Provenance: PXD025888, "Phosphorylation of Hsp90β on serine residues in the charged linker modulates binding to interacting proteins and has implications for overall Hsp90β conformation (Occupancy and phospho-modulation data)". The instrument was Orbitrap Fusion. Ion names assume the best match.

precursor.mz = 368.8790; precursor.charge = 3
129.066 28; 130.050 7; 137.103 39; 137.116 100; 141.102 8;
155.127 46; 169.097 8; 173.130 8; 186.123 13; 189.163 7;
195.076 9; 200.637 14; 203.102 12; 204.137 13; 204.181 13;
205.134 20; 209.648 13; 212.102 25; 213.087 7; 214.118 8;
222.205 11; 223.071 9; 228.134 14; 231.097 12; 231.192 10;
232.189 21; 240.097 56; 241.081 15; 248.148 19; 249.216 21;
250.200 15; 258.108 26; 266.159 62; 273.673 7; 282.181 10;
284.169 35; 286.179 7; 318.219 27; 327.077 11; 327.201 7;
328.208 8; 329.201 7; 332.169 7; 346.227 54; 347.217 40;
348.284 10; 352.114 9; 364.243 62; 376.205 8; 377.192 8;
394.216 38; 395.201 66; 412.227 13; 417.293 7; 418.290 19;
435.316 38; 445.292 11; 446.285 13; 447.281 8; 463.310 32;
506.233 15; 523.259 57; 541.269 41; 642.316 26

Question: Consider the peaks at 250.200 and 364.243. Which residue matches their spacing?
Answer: Between the peaks lies a gap of 114.043, matching asparagine (N), for which the residue mass is 114.043.

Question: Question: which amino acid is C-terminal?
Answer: K (lysine).

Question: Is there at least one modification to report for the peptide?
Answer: Modified: yes (a heavy SILAC label on K1 and a heavy SILAC label on K9).

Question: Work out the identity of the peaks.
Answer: 137.116 (y1-H2O), 155.127 (y1), 186.123 (int NV-CO), 203.102 (int TE-CO), 213.087 (int TE-H2O), 214.118 (int NV), 222.205 (a2), 228.134 (int LN), 231.097 (int TE), 232.189 (b2-H2O), 240.097 (int EQ-H2O), 250.200 (b2), 258.108 (int EQ), 266.159 (y2-H2O), 284.169 (y2), 327.201 (int LNV), 364.243 (b3), 394.216 (y3-H2O), 395.201 (y3-NH3), 412.227 (y3), 435.316 (a4), 446.285 (b4-NH3), 463.310 (b4), 523.259 (y4-H2O), 541.269 (y4), 642.316 (y5)

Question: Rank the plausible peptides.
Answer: K[+8.0142]LNVTEQEK[+8.0142], near certain, 99%

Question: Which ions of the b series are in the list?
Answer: b2, b3 and b4.